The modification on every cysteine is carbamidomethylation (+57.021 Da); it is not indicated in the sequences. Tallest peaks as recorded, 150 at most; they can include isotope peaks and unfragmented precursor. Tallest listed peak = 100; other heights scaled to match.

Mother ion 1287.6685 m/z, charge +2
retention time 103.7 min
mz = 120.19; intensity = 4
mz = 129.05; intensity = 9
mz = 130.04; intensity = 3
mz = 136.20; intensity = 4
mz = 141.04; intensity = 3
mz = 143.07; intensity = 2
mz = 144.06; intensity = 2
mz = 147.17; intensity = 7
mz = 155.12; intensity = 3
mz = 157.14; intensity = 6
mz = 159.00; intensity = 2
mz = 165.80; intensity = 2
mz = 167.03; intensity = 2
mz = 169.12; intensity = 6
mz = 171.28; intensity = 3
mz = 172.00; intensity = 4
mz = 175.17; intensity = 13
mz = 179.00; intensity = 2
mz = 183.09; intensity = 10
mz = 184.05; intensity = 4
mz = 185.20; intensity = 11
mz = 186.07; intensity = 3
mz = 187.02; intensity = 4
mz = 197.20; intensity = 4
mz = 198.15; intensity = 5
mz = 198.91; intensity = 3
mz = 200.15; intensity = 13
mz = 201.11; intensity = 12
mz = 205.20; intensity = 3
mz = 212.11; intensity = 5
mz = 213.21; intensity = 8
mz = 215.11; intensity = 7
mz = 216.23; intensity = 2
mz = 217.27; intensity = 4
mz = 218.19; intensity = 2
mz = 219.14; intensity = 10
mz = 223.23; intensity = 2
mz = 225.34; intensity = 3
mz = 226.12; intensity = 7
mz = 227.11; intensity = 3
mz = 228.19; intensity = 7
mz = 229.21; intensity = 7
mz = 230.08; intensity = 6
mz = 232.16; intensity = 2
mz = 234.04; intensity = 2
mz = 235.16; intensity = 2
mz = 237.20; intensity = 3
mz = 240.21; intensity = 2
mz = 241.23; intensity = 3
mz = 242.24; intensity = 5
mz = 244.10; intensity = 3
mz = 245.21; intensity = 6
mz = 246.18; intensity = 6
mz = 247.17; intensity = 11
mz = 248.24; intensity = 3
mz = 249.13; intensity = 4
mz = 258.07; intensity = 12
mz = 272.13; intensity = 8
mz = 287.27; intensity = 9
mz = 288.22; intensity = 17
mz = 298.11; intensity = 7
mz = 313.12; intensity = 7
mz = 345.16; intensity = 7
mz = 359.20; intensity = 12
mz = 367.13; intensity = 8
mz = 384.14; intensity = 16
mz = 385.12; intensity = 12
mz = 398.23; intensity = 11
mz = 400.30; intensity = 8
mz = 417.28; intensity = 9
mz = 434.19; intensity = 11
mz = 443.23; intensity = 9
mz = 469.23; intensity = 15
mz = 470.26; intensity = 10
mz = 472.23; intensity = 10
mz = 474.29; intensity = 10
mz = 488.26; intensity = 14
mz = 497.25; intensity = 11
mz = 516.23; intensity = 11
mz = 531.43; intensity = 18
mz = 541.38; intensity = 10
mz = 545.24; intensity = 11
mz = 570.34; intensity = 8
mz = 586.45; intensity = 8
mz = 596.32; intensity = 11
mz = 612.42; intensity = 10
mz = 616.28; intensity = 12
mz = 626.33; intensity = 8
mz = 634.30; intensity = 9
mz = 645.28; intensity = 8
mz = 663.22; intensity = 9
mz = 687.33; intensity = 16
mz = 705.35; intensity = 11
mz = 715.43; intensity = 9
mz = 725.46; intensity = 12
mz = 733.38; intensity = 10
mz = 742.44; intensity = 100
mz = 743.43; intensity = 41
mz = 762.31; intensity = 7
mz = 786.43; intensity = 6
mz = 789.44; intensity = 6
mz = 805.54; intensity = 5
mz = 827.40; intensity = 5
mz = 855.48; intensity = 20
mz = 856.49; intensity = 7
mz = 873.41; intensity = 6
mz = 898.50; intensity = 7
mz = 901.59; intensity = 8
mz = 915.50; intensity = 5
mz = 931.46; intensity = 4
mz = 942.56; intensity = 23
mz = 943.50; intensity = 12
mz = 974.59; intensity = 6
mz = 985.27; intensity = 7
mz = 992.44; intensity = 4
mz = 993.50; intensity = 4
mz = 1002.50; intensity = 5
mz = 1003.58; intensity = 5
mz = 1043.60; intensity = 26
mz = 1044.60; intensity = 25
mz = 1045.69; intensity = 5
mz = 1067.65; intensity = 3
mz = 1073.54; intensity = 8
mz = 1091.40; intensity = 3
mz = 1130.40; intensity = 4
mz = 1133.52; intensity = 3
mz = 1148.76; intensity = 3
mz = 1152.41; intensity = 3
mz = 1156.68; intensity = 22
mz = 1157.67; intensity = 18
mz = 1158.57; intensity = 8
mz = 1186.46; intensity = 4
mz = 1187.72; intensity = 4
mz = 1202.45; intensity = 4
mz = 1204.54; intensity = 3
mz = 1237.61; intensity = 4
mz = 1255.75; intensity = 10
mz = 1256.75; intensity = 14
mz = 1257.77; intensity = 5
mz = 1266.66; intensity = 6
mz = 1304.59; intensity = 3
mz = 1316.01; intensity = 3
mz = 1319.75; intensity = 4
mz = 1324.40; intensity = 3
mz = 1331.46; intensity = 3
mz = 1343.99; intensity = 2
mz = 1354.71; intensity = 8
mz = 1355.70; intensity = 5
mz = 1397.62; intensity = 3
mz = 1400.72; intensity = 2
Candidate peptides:
- VFGTGAEAASEAEVVITSLPNGDIVK - 99%
Mods: none
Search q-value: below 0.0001
From protein: 3-hydroxyisobutyrate dehydrogenase (mmsB, A0QSJ0)
Location: 47-72
Precursor neutral mass: 2573.322 Da
Order not shown by the fragments: V1-F2, G3-A8, A9-E13
Annotated peaks: 120.19 is imm(F) | 129.05 is y1-H2O | 147.17 is y1 | 219.14 is a2 | 228.19 is y2-H2O | 246.18 is y2 | 247.17 is b2 | 359.20 is y3 | 434.19 is a5 | 474.29 is y4 | 531.43 is y5 | 634.30 is a7 | 645.28 is y6 | 705.35 is a8 | 715.43 is b8-H2O | 725.46 is y7-NH3 | 733.38 is b8 | 742.44 is y7 | 743.43 is y7+i | 786.43 is b9-H2O | 855.48 is y8 | 856.49 is y8+i | 873.41 is b10-H2O | 942.56 is y9 | 943.50 is y9+i | 992.44 is a11 | 1002.50 is b11-H2O | 1043.60 is y10 | 1073.54 is b12-H2O | 1156.68 is y11 | 1157.67 is y11+i | 1255.75 is y12 | 1319.75 is b14 | 1354.71 is y13 | 1355.70 is y13+i | 1400.72 is b15-H2O

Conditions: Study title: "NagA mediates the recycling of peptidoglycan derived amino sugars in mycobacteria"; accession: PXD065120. This one is from Mycolicibacterium smegmatis. Cleavage enzyme: trypsin. The mass spectrometer was Orbitrap Fusion. Low-resolution MS/MS; allow 0.5 m/z on fragment masses.